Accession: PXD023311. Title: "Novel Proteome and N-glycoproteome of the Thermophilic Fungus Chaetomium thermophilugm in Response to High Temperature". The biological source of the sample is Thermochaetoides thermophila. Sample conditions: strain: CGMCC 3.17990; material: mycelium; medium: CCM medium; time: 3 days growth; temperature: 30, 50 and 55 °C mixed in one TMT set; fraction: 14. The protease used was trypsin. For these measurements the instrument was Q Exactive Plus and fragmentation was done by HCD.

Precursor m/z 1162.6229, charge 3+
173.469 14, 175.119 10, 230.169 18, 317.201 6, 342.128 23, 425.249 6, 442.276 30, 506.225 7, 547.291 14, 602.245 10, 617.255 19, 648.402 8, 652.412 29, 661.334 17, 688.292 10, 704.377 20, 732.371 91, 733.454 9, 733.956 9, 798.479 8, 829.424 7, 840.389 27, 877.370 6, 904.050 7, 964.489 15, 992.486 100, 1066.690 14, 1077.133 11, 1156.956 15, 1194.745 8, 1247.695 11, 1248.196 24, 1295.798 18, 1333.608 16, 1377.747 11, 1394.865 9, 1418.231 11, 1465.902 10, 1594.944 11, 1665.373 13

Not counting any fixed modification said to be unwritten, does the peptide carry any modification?
Yes. Modification entry: a TMT 6/10/11-plex tag on the N-terminus and a TMT 6/10/11-plex tag on K23.

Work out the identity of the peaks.
y1 (175.119), y4 (442.276), y6 (652.412), y8 (1066.690), y9 (1194.745), y10 (1295.798), y10++ (648.402), y11 (1394.865), y12 (1465.902), y12++ (733.454), y13 (1594.944), y15++ (904.050), y18++ (1077.133), y21++ (1247.695), y23++ (1377.747), b1 (317.201), b3 (547.291), b5 (661.334), b6 (732.371), b7 (829.424), b8 (992.486), b11 (1333.608), y4-NH3 (425.249), a6 (704.377), a8 (964.489), p-NH3+++ (1156.956), PED internal (342.128), PYPED internal (602.245), PEDFQ internal (617.255), PEDFQA internal (688.292), whole tag (230.169), y12++ isotope (733.956), y21++ isotope (1248.196)

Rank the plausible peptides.
- (tmt)-STEGGAPYPEDFQALVEAVTQGK(tmt)PIPGIR: 0.99

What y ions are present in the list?
y1, y4, y6, y8, y9, y10, y11, y12, y13, y15, y18, y21 and y23.